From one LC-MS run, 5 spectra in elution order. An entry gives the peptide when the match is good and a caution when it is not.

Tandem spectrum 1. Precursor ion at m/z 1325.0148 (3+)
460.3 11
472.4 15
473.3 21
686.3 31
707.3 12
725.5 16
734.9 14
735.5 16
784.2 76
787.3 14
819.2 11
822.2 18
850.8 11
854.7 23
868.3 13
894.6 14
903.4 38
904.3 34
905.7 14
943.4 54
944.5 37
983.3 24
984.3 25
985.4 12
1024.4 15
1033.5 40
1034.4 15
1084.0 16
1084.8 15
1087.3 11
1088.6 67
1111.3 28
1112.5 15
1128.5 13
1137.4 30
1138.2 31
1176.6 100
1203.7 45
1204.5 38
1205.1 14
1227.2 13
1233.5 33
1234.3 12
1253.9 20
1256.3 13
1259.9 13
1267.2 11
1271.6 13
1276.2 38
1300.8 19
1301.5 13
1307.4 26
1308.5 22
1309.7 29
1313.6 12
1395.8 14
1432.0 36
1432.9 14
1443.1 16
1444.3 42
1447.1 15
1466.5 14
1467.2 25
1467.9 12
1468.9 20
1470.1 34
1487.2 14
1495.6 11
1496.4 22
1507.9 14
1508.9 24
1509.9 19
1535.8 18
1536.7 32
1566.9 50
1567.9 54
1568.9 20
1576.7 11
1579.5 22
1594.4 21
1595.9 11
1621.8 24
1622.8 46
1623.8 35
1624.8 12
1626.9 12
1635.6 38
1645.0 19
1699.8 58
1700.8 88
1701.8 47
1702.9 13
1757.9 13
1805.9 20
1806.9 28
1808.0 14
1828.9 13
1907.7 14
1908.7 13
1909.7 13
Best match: [TMT6plex]-SSVK[TMT6plex]T[Phospho]PETVVPAAPELQPSTSTDQPVTPEPTSR at M+1, probability 45%; or [TMT6plex]-SS[Phospho]VK[TMT6plex]TPETVVPAAPELQPSTSTDQPVTPEPTSR at M+1, probability 25%; or [TMT6plex]-SSVK[TMT6plex]TPET[Phospho]VVPAAPELQPSTSTDQPVTPEPTSR at M+1, probability 10%; or [TMT6plex]-SSVK[TMT6plex]T[Phospho]PETVVPAAPELQ[Deamidated]PSTSTDQPVTPEPTSR, probability 5%
Protein: Mediator of DNA damage checkpoint protein 1 (MDC1, Q14676)
Location: 1522-1554
Protein's organism: Homo sapiens
What each peak is, assuming the first:
460.3: y4+
472.4: b5-H3PO4++
686.3: y6+
734.9: b10-H3PO4++ or b9++
784.2: b10++
787.3: y7+
819.2: b12-H3PO4++
850.8: y16++
854.7: b13-H3PO4++
903.4: b14-H3PO4++ or b13++
1084.0: y20++
1088.6: b17-H3PO4++
1137.4: b17++
1203.7: y23++
1309.7: y12-H2O+
1466.5: y28++
1467.9: b9+
1468.9: b10-H3PO4+
1495.6: b24++
1507.9: y29-H3PO4++
1566.9: b10+
1567.9: b10+ isotope
1699.8: y16+
1805.9: b13+ or b30++
1806.9: b31-H3PO4++
1828.9: y32++

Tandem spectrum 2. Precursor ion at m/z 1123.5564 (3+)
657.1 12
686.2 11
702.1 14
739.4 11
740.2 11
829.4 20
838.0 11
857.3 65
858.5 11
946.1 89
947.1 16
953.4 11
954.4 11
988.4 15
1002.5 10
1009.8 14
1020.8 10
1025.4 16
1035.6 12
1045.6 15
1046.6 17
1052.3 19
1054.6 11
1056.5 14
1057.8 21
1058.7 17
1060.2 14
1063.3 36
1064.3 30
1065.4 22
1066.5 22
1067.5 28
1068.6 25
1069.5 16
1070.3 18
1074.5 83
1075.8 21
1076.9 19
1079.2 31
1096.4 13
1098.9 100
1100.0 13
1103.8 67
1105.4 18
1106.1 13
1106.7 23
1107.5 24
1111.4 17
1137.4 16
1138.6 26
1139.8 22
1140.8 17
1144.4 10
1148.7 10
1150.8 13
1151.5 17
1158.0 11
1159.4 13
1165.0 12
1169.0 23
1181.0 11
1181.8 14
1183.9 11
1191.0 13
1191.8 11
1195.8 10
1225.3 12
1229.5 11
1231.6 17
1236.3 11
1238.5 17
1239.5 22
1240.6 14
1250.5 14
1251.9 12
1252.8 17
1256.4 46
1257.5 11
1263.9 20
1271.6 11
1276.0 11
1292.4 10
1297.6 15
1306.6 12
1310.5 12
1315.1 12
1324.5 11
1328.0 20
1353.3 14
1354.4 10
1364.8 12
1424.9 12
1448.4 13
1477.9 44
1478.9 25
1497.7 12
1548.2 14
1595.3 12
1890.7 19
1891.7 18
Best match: [TMT6plex]-NPESTVPIAPELPPSTSTEQPVT[Phospho]PEPTSR at M+1, probability 70%
What each peak is:
657.1: b4+
686.2: y6+
740.2: b5-H2O+
857.3: b6+
858.5: b6+ isotope
946.1: y17++
954.4: b7+
1002.5: y18++
1063.3: y9+
1064.3: y9+ isotope
1067.5: b8+
1138.6: b9+
1256.4: y23++
1364.8: b11+
1477.9: b12+
1478.9: b12+ isotope
1548.2: b28-H3PO4++
1890.7: y17+
1891.7: y17+ isotope

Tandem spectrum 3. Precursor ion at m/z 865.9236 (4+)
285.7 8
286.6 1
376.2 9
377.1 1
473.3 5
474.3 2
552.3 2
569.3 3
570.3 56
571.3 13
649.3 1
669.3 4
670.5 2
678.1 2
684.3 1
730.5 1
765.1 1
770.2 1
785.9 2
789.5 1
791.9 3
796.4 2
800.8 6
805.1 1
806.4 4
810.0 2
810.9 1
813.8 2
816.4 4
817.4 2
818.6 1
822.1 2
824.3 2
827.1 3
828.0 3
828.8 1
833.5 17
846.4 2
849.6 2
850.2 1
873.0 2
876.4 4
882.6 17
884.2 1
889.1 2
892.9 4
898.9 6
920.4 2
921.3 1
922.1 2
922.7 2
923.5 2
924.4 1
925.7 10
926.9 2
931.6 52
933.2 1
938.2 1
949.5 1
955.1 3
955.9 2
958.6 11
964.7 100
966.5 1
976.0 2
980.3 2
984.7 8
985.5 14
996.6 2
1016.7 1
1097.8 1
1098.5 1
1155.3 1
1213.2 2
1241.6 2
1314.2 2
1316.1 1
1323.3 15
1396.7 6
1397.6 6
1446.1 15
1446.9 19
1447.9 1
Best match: [TMT6plex]-EN[Deamidated]GFS[Phospho]SPPQIK[TMT6plex]DEPEDDGYFVPPK[TMT6plex], probability 85%
Modified residues: a TMT 6/10/11-plex tag on the N-terminus, deamidation on N2, phosphorylation on S5, a TMT 6/10/11-plex tag on K11 and a TMT 6/10/11-plex tag on K24
Monoisotopic mass: 3459.6732 Da
Mass error: -2.3 ppm
Protein: DNA topoisomerase 1 (TOP1, P11387)
Location: 107-130
Protein's organism: Homo sapiens
Order not fixed by the main ion series: E1-S5, S6-D12, E13-D17, G18-Y19
What each peak is:
285.7: y3++
376.2: y1+
377.1: y1+ isotope
473.3: y2+
570.3: y3+
571.3: y3+ isotope
669.3: y4+
816.4: y5+
817.4: y5+ isotope
873.0: y19+++
920.4: b12++
984.7: b14-H3PO4++
1213.2: b17++
1314.2: b19-H2O++
1323.3: b19++
1396.7: b20++
1397.6: b21-H3PO4++
1446.1: b21++ or b22-H3PO4++

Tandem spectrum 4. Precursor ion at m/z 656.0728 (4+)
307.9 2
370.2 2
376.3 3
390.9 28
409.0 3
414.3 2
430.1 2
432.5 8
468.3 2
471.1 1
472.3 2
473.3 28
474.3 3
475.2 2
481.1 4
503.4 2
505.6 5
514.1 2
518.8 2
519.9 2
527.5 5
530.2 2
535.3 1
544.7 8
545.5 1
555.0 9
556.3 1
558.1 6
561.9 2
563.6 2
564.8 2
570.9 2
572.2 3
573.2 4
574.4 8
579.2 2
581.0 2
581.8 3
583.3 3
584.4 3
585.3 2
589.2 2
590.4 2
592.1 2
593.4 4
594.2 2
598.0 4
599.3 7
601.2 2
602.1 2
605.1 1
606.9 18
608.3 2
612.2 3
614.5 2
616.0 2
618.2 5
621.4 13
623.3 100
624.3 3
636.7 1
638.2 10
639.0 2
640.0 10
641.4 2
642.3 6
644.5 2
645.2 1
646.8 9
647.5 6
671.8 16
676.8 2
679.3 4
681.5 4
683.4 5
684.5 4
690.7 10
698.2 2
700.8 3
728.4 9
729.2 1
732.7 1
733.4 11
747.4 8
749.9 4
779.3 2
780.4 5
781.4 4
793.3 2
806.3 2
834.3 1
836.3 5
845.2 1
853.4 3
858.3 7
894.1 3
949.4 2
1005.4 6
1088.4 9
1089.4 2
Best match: [TMT6plex]-AILGSYDSELTPAEYS[Phospho]PQLTR at M+1, probability 95%
Modified residues: a TMT 6/10/11-plex tag on the N-terminus and phosphorylation on S16
Monoisotopic mass: 2619.2672 Da
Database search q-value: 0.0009
Protein: Mitotic spindle assembly checkpoint protein MAD1 (MAD1L1, Q9Y6D9)
Location: 413-433
Protein's organism: Homo sapiens
Order not fixed by the main ion series: A1-L3, G4-D7, S8-E9, P12-R21
What each peak is:
527.5: b3+
621.4: y10++
623.3: y11-H3PO4++
640.0: b10++
671.8: y11++
683.4: y6-H3PO4+
690.7: b11++
728.4: y12++
949.4: b7+

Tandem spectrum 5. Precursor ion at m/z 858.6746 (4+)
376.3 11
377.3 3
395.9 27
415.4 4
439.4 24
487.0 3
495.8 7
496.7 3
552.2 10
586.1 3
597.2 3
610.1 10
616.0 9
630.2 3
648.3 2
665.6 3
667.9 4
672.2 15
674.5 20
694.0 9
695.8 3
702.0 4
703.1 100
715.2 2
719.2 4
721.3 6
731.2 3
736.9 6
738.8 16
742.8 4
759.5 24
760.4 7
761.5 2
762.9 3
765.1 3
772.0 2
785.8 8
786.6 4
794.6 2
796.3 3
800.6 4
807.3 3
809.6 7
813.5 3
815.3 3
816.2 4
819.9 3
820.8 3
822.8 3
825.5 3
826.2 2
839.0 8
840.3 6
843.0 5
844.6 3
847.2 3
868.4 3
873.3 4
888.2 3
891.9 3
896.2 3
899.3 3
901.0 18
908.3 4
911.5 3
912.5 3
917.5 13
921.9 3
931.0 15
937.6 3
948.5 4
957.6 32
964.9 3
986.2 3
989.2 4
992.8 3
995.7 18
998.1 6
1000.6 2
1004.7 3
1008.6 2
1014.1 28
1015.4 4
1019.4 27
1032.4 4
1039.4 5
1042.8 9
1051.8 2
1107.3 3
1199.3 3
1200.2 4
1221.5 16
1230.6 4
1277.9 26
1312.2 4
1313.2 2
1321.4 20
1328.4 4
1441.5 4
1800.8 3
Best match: [TMT6plex]-AADEDWDS[Phospho]ELEDDLLGEDLLSGK[TMT6plex]K[TMT6plex] at M+1, probability 99%
Modified residues: a TMT 6/10/11-plex tag on the N-terminus, phosphorylation on S8, a TMT 6/10/11-plex tag on K23 and a TMT 6/10/11-plex tag on K24
Monoisotopic mass: 3429.6685 Da
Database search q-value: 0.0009
Protein: RNA-binding protein 33 (RBM33, Q96EV2)
Location: 34-57
Protein's organism: Homo sapiens
Order not fixed by the main ion series: A1-D5, D18-L19, G22-K23
What each peak is:
376.3: y1+
377.3: y1+ isotope
395.9: y3++
439.4: y4++
610.1: y7++
616.0: b9-H3PO4++ or b4+
674.5: y8++
703.1: y9++
731.2: b5+
759.5: y10++
785.8: b11++
901.0: b13++ or y19+++
917.5: b6+
931.0: y13++
957.6: b14++
964.9: b15-H3PO4++
995.7: y14++
1014.1: b15++
1032.4: b7+
1042.8: b16++
1199.3: b8+
1200.2: y17++
1221.5: b19++
1230.6: b9-H3PO4+
1277.9: b20++
1321.4: b21++
1328.4: b9+
1441.5: b10+
1800.8: b13+

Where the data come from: Sample species: Homo sapiens. The study examines how short (3 h) amino acid withdrawal remodels the phosphoproteome of cytosolic and nuclear fractions of HEK293T cells. Fractionated samples from fed and starved cells were combined by TMT labelling, enriched for phosphopeptides and split into high-pH fractions. Conditions of this sample: strain: HEK293T; material: cells; extract: phosphopeptide enrichment (Fe-NTA); fraction: 5. For digestion, trypsin was used. The spectra come from Orbitrap Fusion Lumos, and fragmentation was by CID. Fragment masses are of low resolution, good to about 0.5 m/z.